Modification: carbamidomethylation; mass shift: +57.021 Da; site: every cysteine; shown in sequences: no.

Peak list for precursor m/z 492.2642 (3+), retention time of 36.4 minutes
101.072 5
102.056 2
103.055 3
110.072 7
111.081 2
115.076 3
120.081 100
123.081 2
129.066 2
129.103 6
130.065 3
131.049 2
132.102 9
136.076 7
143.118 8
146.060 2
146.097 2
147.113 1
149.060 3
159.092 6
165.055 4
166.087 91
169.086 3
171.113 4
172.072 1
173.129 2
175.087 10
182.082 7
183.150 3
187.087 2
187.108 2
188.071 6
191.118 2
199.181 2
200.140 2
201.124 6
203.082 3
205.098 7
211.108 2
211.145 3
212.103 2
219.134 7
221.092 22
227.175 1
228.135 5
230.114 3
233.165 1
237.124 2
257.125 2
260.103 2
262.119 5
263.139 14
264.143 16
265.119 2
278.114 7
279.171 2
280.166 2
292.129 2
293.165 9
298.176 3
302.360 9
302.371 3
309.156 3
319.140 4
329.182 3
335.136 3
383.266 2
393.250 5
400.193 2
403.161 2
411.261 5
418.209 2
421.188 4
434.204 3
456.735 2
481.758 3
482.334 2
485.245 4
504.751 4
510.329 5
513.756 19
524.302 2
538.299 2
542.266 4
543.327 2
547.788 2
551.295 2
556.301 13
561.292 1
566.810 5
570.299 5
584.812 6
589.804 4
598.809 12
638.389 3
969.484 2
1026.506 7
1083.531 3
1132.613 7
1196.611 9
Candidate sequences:
#1 KGEVHTM(ox)LGGLGIF: 0.99
PTMs: oxidation on M7
Calculated monoisotopic mass: 1473.7650 Da
Error: +3.9 ppm
Share of listed intensity explained: 48%
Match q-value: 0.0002
Peptide ends: one end was not made by the enzyme
Annotated peaks: imm F (120.08), y1 (166.09), b10 2+ (513.76), b12 2+ (598.81), b12 (1196.61), internal-LG-CO (143.12), b10 (1026.51), imm H (110.07), b12-CH4SO (1132.61), b11 2+ (570.30), internal-LGG (228.14), b12-H2O 2+ (589.80), b9 2+ (485.25), internal-LG (171.11), b10-H2O 2+ (504.75), b7 2+ (400.19), imm E (102.06), b5 (551.30), y2 (279.17), b9 (969.48), b8 2+ (456.74), b11-H2O 2+ (561.29)

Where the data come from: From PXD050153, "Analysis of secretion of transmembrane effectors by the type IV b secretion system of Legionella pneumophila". Species sampled: Legionella pneumophila. The proteins underwent trypsin digestion. Fragmentation by HCD; spectra measured on Q Exactive.